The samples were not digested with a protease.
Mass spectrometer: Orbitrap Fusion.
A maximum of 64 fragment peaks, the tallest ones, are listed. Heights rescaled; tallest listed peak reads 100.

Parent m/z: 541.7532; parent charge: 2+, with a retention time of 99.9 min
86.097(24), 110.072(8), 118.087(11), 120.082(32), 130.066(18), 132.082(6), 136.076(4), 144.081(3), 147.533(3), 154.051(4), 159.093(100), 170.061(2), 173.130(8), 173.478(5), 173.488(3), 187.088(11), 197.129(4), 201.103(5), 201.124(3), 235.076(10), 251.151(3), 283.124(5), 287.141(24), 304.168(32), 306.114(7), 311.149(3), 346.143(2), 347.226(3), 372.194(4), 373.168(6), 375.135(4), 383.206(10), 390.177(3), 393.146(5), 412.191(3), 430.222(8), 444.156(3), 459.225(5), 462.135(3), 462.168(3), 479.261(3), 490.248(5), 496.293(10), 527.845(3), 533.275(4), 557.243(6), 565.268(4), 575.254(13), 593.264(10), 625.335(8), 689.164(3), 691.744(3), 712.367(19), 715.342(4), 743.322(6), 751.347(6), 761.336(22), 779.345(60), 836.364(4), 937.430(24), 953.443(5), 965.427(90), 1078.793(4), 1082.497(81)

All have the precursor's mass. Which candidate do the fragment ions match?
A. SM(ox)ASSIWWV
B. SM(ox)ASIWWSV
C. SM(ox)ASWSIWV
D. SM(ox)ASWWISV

Select A (SM(ox)ASSIWWV).

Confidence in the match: 99%
Peaks accounted for:
- 86.097: Imm-L/I
- 118.087: y1+
- 159.093: Imm-W
- 173.130: SI-CO internal
- 201.124: SI internal
- 235.076: b2+
- 304.168: y2+
- 306.114: b3+
- 373.168: WW internal
- 375.135: b4-H2O+
- 393.146: b4+
- 462.168: b5-H2O+
- 490.248: y3+
- 565.268: a6+
- 575.254: b6-H2O+
- 593.264: b6+
- 715.342: b7-CH4SO+
- 751.347: a7+
- 761.336: b7-H2O+
- 779.345: b7+
- 937.430: a8+
- 965.427: b8+